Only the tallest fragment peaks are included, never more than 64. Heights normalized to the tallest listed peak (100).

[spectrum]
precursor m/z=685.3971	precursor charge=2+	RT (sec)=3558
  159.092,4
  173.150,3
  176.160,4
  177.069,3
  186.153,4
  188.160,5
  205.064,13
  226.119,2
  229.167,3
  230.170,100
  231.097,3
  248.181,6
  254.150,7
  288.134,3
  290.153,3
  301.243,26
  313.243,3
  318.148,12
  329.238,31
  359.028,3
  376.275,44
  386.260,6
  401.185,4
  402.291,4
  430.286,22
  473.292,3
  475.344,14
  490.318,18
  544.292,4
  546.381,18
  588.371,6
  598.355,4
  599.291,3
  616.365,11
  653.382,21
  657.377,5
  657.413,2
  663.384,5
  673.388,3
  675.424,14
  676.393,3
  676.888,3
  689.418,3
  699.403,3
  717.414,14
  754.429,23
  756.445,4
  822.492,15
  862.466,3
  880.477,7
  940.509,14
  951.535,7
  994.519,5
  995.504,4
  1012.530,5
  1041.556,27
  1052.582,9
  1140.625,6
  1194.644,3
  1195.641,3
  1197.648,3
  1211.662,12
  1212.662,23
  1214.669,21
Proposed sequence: [TMT6plex]-VTWTYNK[TMT6plex] [confident, 99%]
Theoretical neutral mass: 1368.7807 Da
Precursor mass error: -0.8 ppm
Protein: Bent, isoform F (bt, D1YSG0)
Protein positions: 3827-3833
Protein's organism: Drosophila melanogaster
Peaks accounted for: 159.092: imm(W), 230.170: whole tag, 288.134: int TW, 301.243: a1+, 329.238: b1+, 376.275: y1+, 402.291: a2+, 430.286: b2+, 473.292: y2-NH3+, 490.318: y2+, 588.371: a3+, 598.355: b3-H2O+, 616.365: b3+, 653.382: y3+, 676.393: precursor-H2O++, 676.888: precursor-NH3++, 689.418: a4+, 699.403: b4-H2O+, 717.414: b4+, 754.429: y4+, 862.466: b5-H2O+, 880.477: b5+, 940.509: y5+, 994.519: b6+, 1041.556: y6+

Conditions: Derived from Drosophila melanogaster. The study asks how the skeletal muscle proteome of Drosophila changes with age, as part of work on the ubiquitin-conjugating enzyme UBE2D/eff in proteostasis. Thoraces from young (1-week) and old (8-week) male w1118 flies (5 biological replicates each) were TMT-labelled, pooled and fractionated, so every run holds all samples. Sample details: run type: fraction series; strain: w1118; material: thorax (skeletal muscle), male; mixed conditions: age 1 week and 8 weeks; fraction: 12. Digest: trypsin. Instrument and fragmentation method: Orbitrap Fusion, HCD.